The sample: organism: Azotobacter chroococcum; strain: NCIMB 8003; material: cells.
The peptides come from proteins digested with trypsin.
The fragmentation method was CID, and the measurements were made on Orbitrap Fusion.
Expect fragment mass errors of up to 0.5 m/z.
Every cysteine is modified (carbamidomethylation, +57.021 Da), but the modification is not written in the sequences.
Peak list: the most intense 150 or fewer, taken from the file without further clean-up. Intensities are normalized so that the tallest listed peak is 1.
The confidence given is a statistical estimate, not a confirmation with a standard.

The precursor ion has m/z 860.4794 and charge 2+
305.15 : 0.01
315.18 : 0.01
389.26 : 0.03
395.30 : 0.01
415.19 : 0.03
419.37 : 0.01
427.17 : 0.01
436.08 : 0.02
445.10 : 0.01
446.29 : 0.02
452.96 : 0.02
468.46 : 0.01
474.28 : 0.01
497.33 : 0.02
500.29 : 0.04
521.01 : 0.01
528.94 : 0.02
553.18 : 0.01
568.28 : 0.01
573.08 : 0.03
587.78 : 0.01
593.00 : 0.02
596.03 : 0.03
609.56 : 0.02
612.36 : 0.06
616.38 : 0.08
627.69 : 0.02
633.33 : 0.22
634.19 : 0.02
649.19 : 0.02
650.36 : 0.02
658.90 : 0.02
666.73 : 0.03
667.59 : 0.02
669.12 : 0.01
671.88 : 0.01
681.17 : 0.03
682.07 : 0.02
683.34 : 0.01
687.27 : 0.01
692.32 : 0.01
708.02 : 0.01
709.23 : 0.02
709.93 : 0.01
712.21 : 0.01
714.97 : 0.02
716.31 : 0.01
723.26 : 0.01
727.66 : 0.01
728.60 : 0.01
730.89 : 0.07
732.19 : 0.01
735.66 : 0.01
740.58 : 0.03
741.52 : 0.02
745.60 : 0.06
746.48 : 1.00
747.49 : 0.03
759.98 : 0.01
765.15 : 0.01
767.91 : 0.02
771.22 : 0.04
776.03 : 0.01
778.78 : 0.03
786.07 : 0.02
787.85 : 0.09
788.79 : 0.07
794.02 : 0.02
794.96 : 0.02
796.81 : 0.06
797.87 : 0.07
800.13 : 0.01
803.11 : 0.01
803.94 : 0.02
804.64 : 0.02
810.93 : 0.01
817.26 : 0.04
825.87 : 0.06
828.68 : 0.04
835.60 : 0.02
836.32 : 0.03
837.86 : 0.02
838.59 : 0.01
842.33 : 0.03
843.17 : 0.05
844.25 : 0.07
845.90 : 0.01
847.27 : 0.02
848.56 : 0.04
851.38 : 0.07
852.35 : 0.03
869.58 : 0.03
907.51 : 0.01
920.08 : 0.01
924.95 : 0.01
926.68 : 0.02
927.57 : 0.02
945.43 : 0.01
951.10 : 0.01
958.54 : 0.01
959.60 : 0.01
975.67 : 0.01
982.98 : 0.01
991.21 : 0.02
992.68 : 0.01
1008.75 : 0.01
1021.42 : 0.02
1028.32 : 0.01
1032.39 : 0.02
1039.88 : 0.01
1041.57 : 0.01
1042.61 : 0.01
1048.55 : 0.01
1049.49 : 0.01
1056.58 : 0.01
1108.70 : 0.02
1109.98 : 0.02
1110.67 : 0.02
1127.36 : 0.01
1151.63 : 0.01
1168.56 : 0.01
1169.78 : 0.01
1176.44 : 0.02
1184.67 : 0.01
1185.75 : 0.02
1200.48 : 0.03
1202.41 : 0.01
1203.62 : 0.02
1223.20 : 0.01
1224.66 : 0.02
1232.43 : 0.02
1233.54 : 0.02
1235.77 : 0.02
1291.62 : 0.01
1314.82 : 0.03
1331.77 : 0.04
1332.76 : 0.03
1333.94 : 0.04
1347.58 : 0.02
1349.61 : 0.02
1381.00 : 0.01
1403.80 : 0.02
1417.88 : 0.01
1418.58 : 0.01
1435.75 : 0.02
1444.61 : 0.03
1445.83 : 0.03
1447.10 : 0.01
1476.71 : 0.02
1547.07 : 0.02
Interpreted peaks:
m/z 389.26: y3
m/z 803.94: y13^2+
m/z 497.33: b4
m/z 740.58: b6
m/z 869.58: b7
m/z 1331.77: b11
m/z 787.85: b13^2+
m/z 500.29: y4-H2O
m/z 1314.82: b11-NH3
m/z 741.52: b6 isotope
m/z 1332.76: b11 isotope
Plausible peptides:
- IINRDKEGLYEIEK - 99%
PTMs: none; Elemental formula: C76H126N20O25; Theoretical neutral mass: 1718.9203 Da; Precursor mass error: +13.9 ppm; Intensity explained: 9%; Bonds covered: 6 of 13; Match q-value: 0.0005; Residues the ladder does not order: I2-R4, D5-K6, G8-E11, I12-E13